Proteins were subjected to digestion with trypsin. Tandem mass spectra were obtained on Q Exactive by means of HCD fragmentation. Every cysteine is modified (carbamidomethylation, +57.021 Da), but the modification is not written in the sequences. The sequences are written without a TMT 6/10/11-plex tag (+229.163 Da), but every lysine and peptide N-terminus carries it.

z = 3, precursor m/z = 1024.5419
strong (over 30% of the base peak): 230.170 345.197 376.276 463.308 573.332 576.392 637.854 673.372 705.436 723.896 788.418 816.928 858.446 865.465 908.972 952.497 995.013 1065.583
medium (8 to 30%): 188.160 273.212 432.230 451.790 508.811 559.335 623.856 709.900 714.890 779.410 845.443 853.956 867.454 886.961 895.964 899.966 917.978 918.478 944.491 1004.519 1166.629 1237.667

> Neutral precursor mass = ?
3070.604 Da, calculated as (m/z − 1.00728) × 3.

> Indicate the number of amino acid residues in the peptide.
The peptide is 22 residues long.

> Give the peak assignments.
y1 +K = 376.28, y2 +S = 463.31, y3 +L = 576.39, y4 +E = 705.44, y5 +C = 865.47, y6 +S = 952.50, y7 +L = 1065.58, y8 +T = 1166.63, y9 +A = 1237.67, b1 +D = 345.20, b2 +S = 432.23, b4 2+ +LK = 451.79, b5 2+ +N = 508.81, b6 2+ +E = 573.33, b7 2+ +E = 637.85, b8 2+ +A = 673.37, b9 2+ +T = 723.90, b10 2+ +E = 788.42, b11 2+ +G = 816.93, b12 2+ +T = 867.45, b13 2+ +T = 917.98, b9-H2O 2+ = 714.89, b10-H2O 2+ = 779.41, b12-H2O 2+ = 858.45, b13-H2O 2+ = 908.97, b14-H2O 2+ = 944.49, b15-H2O 2+ = 995.01, cleaved tag = 230.17, b13 2+ 13C = 918.48

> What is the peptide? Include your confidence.
1) DSLKNEEATEGTTATLSCELSK (99%)

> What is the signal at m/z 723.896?
mz=723.896; ion=b9 2+; description=the first 9 residues (DSLKNEEAT), charge 2+